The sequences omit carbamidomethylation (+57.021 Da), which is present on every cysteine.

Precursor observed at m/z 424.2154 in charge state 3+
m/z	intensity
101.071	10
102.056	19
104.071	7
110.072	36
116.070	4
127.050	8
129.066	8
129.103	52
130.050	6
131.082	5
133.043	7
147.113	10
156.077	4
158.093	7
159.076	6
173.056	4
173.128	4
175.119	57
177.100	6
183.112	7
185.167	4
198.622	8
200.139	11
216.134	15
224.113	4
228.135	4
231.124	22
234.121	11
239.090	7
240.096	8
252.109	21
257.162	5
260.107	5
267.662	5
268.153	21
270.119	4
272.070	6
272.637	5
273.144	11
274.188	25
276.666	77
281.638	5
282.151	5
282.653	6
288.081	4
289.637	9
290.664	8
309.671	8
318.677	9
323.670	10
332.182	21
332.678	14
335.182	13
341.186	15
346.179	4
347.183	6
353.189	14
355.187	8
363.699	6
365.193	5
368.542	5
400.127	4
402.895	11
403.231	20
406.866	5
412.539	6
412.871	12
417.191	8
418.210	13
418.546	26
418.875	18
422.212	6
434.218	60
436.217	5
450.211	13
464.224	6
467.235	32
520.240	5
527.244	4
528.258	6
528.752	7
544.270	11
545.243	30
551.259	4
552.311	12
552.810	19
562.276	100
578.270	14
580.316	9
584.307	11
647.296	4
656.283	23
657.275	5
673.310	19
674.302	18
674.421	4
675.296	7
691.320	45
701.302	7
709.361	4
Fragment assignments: 175.119: y1 +R; 274.188: y2 +V; 434.218: y3 +C; 562.276: y4 +Q; 281.638: y4^2+; 691.320: y5 +E; 528.258: y8^2+ +HNI; 216.134: b2 +SK; 353.189: b3 +H; 177.100: b3^2+; 467.235: b4 +N; 234.121: b4^2+; 580.316: b5 +I; 290.664: b5^2+; 709.361: b6 +E; 355.187: b6^2+; 158.093: y1-NH3; 257.162: y2-NH3; 417.191: y3-NH3; 545.243: y4-NH3; 673.310: y5-H2O; 335.182: b3-H2O; 450.211: b4-NH3; 282.151: b5-NH3^2+; 346.179: b6-H2O^2+; 418.210: precursor-H2O^3+; 200.139: int. NI-CO; 224.113: int. HN-CO; 228.135: int. NI; 252.109: int. HN; 260.107: int. CV; 365.193: int. HNI; 101.071: Q immonium; 102.056: E immonium; 110.072: H immonium; 133.043: C(cam) immonium
Ranking: {"SKHNIEQCVR": "99%"}
Modifications: only the fixed ones | Formula: C51H87N19O17S | Calculated monoisotopic mass: 1269.6248 Da | Explained intensity: 48% | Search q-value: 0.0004 | Organism: Burkholderia thailandensis

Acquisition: The study covers Homo sapiens and Burkholderia thailandensis. Click reaction with biotin-alkyne and streptavidin enrichment; short SDS-PAGE lane cut into 10 bands, in-gel trypsin digestion; nanoLC C18 coupled to Q Exactive, data-dependent top-15, label-free spectral counting. Conditions of this sample: extract: total lysate (input); fraction: gel band 10. The proteins had been digested by trypsin. Run on Q Exactive.